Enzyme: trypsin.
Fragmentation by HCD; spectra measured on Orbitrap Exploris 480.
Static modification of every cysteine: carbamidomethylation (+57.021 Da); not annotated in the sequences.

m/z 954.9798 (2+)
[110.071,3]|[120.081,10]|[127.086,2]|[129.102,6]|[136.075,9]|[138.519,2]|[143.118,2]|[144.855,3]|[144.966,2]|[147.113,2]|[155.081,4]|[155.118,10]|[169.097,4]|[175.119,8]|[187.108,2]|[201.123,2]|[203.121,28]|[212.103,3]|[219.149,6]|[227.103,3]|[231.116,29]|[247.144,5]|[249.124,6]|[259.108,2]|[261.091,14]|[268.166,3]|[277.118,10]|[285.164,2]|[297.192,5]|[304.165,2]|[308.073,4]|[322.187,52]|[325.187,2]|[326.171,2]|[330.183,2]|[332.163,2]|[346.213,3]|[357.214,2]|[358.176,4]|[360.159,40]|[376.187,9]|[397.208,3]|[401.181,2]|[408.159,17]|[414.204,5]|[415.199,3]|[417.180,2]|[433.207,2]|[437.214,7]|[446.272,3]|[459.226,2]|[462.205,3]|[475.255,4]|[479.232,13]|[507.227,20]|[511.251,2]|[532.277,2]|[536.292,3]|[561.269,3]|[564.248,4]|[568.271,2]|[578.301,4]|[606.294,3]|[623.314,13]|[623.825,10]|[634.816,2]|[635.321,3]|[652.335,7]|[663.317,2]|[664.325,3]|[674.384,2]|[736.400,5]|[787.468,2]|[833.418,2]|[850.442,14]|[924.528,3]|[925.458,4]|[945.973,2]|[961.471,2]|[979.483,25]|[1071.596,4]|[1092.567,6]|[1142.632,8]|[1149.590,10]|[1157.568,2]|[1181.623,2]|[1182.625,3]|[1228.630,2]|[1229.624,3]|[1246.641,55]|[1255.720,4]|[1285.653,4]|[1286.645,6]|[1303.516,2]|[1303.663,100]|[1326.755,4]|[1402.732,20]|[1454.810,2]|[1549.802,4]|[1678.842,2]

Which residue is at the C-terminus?
R = arginine.

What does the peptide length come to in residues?
17 residues.

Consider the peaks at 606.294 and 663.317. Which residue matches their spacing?
The separation is 57.023, consistent with glycine (G) at residue mass 57.021.

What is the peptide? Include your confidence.
- VMEFVGPGIENLSVDFR: 99%

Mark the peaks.
120.08 → imm. F
127.09 → internal GP-CO
155.08 → internal GP
169.10 → internal SV-H2O
175.12 → y1+
187.11 → internal SV
201.12 → internal LS
203.12 → a2+
212.10 → internal GPG
219.15 → internal FV-CO
231.12 → b2+
247.14 → internal FV
249.12 → internal EF-CO
259.11 → internal EF-H2O
261.09 → internal ME
268.17 → internal PGI
277.12 → internal EF
304.17 → internal FVG
322.19 → y2+
325.19 → internal GPGI
332.16 → a3+
358.18 → internal EFV-H2O
360.16 → b3+
376.19 → internal EFV
397.21 → internal PGIE
408.16 → internal MEF
433.21 → internal EFVG
437.21 → y3+
479.23 → a4+
507.23 → b4+
511.25 → internal PGIEN
578.30 → a5+
606.29 → b5+
623.31 → y5+
623.83 → y11++
635.32 → a6+
652.34 → y12++
663.32 → b6+
736.40 → y6+
833.42 → y7-NH3+
850.44 → y7+
945.97 → p-H2O++
961.47 → y8-H2O+
979.48 → y8+
1092.57 → y9+
1149.59 → y10+
1228.63 → y11-H2O+
1229.62 → y11-NH3+
1246.64 → y11+
1285.65 → y12-H2O+
1286.65 → b12+
1303.66 → y12+
1402.73 → y13+
1549.80 → y14+
1678.84 → y15+

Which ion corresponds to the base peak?
Ion y12+ is the peak at m/z 1303.663: the last 12 residues (GPGIENLSVDFR), charge 1+.

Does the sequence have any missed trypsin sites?
There are none.

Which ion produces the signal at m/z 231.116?
The ion b2+ accounts for m/z 231.116: the first 2 residues (VM), charge 1+.

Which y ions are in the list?
y1, y2, y3, y5, y6, y7, y8, y9, y10, y11, y12, y13, y14 and y15.